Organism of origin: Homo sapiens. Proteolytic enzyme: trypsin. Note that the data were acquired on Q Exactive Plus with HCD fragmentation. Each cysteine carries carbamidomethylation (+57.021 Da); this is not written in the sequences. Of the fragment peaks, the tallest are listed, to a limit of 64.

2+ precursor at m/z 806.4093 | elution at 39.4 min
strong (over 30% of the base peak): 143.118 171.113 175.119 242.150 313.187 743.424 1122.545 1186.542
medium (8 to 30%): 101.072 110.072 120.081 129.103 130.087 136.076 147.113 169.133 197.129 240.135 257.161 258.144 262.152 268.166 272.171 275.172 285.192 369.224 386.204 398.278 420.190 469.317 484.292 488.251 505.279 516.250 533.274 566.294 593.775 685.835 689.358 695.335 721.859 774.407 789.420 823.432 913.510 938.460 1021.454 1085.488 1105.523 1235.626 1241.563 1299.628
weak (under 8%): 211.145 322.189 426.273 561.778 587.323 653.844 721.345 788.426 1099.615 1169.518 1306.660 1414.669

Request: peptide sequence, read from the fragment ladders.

Neutral mass 1610.804 Da (precursor m/z 806.4093, 2+).

From a start of water plus a proton (19.018), the y ions read from the C-terminal end:
y1 147.113: +128.095 = K
y2 275.172: +128.059 = Q
y4 566.294: +291.122 = tentatively Q + Y, order unknown
y5 695.335: +129.041 = E
y6 823.432: +128.097 = K
y7 938.460: +115.028 = D
y8 1085.488: +147.028 = M(+15.99)
y9 1186.542: +101.054 = T
y10 1299.628: +113.086 = L/I
Going from the last y ion to the whole peptide (MH+): 312.18 = possibly R + R

From the N-terminus, the b series, with one proton (1.007) as its origin:
b2 171.113: +170.106 = tentatively A + V, or G + L/I, order unknown
b3 242.150: +71.037 = A
b4 313.187: +71.037 = A
b5 426.273: +113.086 = L/I

Combined: <gap 170.106>AALTM[+15.9949]DKE<gap 291.122>QK. These steps give only the mass of each gap. L is written for L/I.

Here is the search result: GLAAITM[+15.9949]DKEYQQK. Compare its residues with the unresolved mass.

GL accounts for the 170.106 gap (calc. 170.106).
YQ accounts for the 291.122 gap (calc. 291.122).
Peptide mass: 1610.797 Da (calculated).

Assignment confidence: almost certain, 99%
Peak identities: 242.150 b3, 313.187 b4, 171.113 b2, 1122.545 y9-CH4SO, 143.118 a2, 1186.542 y9, 129.103 y1-H2O, 285.192 a4, 774.407 p-CH4SO^2, 258.144 y2-NH3, 823.432 y6, 257.161 y2-H2O, 147.113 y1, 566.294 y4, 136.076 imm(Y), 420.190 internal YQQ, 398.278 a5, 938.460 y7, 695.335 y5, 593.775 y9^2, 130.087 y1-NH3, 275.172 y2, 1235.626 y10-CH4SO, 1085.488 y8, 1299.628 y10, 101.072 imm(Q), 386.204 y3-NH3, 685.835 y11^2, 426.273 b5, 1306.660 y11-CH4SO, 561.778 y9-CH4SO^2, 1169.518 y9-NH3